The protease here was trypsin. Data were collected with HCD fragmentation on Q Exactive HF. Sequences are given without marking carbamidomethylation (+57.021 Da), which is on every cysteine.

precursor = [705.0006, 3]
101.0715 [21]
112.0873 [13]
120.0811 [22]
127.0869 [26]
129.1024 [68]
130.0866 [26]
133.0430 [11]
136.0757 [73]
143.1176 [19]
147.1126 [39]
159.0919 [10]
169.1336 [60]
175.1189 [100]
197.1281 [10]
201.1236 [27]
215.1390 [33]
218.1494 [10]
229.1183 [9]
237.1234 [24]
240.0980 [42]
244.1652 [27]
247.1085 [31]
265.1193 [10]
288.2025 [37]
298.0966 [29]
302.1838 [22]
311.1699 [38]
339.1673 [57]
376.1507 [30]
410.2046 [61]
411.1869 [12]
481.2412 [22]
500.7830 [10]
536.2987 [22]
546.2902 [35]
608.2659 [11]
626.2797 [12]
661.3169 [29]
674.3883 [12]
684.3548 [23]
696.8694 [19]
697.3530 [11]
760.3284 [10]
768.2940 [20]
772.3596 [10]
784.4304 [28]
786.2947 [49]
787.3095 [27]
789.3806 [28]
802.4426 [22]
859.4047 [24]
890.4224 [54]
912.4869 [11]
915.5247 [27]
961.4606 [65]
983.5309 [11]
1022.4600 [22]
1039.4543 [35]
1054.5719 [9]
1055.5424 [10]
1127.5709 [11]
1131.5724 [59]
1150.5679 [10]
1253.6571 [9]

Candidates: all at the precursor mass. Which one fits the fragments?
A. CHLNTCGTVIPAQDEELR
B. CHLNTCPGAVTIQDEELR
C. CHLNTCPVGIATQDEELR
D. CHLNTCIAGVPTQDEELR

Answer: C

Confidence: confident, 99%
Annotated peaks: 175.12 y1, 961.46 y8, 1131.57 y10, 890.42 y7, 786.29 b6, 288.20 y2, 1039.45 b9, 546.29 y4, 298.10 b2, 661.32 y5, 789.38 y6, 481.24 y8^2+, 101.07 imm. Q, 768.29 b6-18, 112.09 imm. R-17, 411.19 b3, 626.28 b5, 133.04 a1, 608.27 b5-18, 772.36 y6-17